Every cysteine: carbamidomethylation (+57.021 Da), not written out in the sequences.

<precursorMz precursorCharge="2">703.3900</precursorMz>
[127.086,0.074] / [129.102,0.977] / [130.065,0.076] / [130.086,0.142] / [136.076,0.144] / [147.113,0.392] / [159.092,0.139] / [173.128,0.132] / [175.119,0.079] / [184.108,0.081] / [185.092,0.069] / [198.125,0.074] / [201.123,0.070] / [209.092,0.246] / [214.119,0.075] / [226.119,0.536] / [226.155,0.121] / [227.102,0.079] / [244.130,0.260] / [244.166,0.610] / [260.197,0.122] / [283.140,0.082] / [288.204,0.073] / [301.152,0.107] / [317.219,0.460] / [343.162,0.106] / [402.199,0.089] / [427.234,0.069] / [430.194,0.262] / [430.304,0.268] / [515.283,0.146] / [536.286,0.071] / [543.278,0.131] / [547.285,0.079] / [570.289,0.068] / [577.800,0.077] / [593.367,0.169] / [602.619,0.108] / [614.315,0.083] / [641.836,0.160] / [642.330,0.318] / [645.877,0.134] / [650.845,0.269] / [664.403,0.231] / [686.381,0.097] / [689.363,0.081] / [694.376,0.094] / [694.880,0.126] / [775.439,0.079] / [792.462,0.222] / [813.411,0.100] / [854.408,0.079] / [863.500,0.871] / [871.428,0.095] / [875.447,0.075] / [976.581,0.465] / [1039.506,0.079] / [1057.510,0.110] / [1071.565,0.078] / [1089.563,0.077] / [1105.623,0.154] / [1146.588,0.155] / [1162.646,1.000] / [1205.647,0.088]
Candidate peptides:
1. DKGEIAQAYIGLK (almost certain, 99%)
Modified residues: none
Calculated mass: 1404.7613 Da
Precursor error: +3.0 ppm
Source protein: Unconventional myosin-Va (MYO5A, Q9Y4I1)
Residues: 1304-1316
Residues the ladder does not order: none
Annotated peaks: y1-H2O at 129.102 | y1-NH3 at 130.086 | imm(Y) at 136.076 | y1 at 147.113 | b2-H2O at 226.119 | b2-NH3 at 227.102 | b2 at 244.130 | y2 at 260.197 | b3-H2O at 283.140 | b3 at 301.152 | y3 at 317.219 | a4 at 402.199 | b4 at 430.194 | y4 at 430.304 | a5 at 515.283 | b5 at 543.278 | y5 at 593.367 | b6 at 614.315 | y12^2 at 645.877 | y6 at 664.403 | parent-NH3^2 at 694.880 | y7-NH3 at 775.439 | y7 at 792.462 | b8 at 813.411 | y8 at 863.500 | y9 at 976.581 | b10 at 1089.563 | y10 at 1105.623 | b11 at 1146.588 | y11 at 1162.646

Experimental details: Taxonomy: Homo sapiens. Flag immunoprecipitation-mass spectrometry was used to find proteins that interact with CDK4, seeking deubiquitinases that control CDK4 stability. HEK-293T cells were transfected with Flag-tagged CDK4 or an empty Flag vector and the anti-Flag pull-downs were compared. Enzyme: trypsin. Spectra were recorded on Orbitrap Fusion Lumos using HCD fragmentation.